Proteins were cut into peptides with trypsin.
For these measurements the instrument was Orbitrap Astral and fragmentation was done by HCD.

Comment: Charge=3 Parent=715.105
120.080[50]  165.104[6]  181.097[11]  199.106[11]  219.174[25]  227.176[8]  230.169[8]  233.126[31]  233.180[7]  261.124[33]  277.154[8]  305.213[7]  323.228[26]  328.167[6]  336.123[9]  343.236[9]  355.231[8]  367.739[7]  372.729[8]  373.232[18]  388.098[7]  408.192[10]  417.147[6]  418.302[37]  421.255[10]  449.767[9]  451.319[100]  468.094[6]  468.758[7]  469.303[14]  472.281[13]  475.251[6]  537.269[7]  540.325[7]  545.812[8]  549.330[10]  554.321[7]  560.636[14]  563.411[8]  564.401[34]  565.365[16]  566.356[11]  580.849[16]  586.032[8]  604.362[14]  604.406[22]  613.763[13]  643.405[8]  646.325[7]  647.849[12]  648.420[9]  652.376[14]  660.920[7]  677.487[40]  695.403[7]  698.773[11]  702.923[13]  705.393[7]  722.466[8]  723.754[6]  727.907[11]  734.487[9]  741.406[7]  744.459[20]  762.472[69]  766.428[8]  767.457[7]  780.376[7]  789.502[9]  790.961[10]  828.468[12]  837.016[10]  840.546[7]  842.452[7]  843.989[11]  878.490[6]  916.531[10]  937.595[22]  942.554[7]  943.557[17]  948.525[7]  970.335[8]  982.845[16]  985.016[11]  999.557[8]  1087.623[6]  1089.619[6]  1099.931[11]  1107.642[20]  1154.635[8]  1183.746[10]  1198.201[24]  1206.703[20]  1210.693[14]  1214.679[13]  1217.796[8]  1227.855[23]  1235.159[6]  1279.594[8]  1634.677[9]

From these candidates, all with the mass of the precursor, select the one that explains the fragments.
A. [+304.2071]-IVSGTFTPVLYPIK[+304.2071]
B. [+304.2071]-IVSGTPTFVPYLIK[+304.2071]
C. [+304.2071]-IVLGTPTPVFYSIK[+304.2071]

Best fit: B

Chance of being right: 99%
Peak assignments: {"120.080": "imm F", "305.213": "intact tag", "418.302": "b(1)", "451.319": "y(1)", "469.303": "y(5)(2+)", "564.401": "y(2)", "604.406": "b(3)", "643.405": "b(4)-18", "677.487": "y(3)", "744.459": "b(5)-18", "762.472": "b(5)", "840.546": "y(4)", "937.595": "y(5)", "942.554": "b(7)-18", "1089.619": "b(8)-18", "1107.642": "b(8)", "1183.746": "y(7)", "1206.703": "b(9)"}